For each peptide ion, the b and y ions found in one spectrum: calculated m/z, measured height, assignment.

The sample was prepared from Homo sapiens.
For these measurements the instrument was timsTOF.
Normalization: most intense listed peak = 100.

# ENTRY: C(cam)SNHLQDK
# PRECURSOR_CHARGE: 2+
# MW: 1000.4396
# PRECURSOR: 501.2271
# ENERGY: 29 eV
m/e,Relative intensity,label
503.282,100,y4
740.314,96,b6
640.341,79,y5
754.384,60,y6
390.198,50,y3
612.256,49,b5
499.172,40,b4
362.113,39,b3
855.341,37,b7
$$$$

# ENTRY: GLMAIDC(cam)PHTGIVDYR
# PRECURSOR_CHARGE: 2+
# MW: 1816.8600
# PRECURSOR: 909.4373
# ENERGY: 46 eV
m/e,Relative intensity,label
373.190,100,b4
302.153,96,b3
761.332,77,b7
453.209,77,y3
1057.542,76,y9
338.182,65,y2
960.490,58,y8
823.431,56,y7
552.278,53,y4
601.301,45,b6
1516.721,44,y13
1217.573,39,y10
1332.600,39,y11
1480.692,38,b14
722.383,12,y6
1096.491,10,b10
1153.513,9,b11
$$$$

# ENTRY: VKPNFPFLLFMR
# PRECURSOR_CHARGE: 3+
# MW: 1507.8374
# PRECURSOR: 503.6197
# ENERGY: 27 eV
m/e,Relative intensity,label
826.464,100,y6
679.396,96,y5
566.312,53,y4
453.228,51,y3
830.456,47,b7
586.335,45,b5
923.517,44,y7
1184.629,40,y9
$$$$

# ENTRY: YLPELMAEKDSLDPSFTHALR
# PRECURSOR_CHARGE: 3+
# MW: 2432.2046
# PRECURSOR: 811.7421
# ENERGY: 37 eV
m/e,Relative intensity,label
1030.510,100,y18^2
909.446,83,y16^2
1079.036,75,y19^2
679.839,65,y12^2
744.415,62,y6
503.250,60,b4
928.500,59,y8
496.299,57,y4
464.754,56,y8^2
374.207,54,b3
277.155,52,b2
843.926,51,y15^2
616.334,47,b5
1243.643,45,y11
1043.527,43,y9
597.347,42,y5
965.988,41,y17^2
947.454,33,b8
1156.611,22,y10
818.412,21,b7
522.267,18,y9^2
1277.608,16,b11
747.375,7,b6
$$$$

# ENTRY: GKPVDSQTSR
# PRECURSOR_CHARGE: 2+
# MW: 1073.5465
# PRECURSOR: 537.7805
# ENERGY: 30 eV
m/e,Relative intensity,label
792.385,100,y7
693.316,36,y6
889.437,24,y8
578.289,23,y5
900.442,12,b9
$$$$

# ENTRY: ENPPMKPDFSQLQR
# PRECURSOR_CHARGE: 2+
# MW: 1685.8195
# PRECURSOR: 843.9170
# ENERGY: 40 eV
m/e,Relative intensity,label
244.093,100,b2
990.500,78,y8
778.421,67,y6
631.352,64,y5
341.146,54,b3
1346.688,36,y11
$$$$

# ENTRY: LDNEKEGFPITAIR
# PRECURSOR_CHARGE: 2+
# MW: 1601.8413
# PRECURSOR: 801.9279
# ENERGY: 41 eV
m/e,Relative intensity,label
600.299,100,b5
670.425,73,y6
729.341,66,b6
874.515,58,y8
343.161,48,b3
573.372,44,y5
472.204,43,b4
933.431,42,b8
1003.557,39,y9
460.288,30,y4
1428.737,28,b13
1131.652,25,y10
359.240,24,y3
817.493,23,y7
$$$$

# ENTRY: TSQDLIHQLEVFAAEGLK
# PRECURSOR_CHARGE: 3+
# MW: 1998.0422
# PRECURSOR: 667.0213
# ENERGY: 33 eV
m/e,Relative intensity,label
841.959,100,y15^2
517.298,91,y5
671.362,76,y12^2
462.233,72,b8^2
963.515,51,y9
949.505,39,y17^2
446.261,37,y4
317.218,32,y3
735.404,28,y7
923.458,26,b8
588.335,25,y6
583.296,13,b10^2
905.989,7,y16^2
$$$$

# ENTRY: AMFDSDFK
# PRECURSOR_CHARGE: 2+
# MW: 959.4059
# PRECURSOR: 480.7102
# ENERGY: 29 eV
m/e,Relative intensity,label
758.336,100,y6
294.181,98,y2
611.267,71,y5
889.376,67,y7
496.240,57,y4
$$$$

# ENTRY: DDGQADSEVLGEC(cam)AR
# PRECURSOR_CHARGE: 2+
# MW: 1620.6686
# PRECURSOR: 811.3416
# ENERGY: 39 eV
m/e,Relative intensity,label
592.251,100,y5
602.205,90,b6
705.335,86,y6
804.403,84,y7
689.237,64,b7
487.178,57,b5
1206.542,55,y11
818.280,53,b8
1020.478,52,y9
406.187,49,y3
535.229,43,y4
1135.505,25,y10
416.141,20,b4
933.446,16,y8
917.348,9,b9
$$$$

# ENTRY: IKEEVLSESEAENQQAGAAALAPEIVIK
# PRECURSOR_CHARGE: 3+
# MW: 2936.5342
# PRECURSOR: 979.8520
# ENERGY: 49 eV
m/e,Relative intensity,label
698.445,100,y6
857.910,75,b15^2
1024.640,63,y10
793.881,56,b14^2
882.566,55,y8
953.603,43,y9
1144.573,39,b10
712.424,38,b6
769.482,38,y7
1219.642,37,y24^2
1152.699,30,y12
599.340,17,b5
$$$$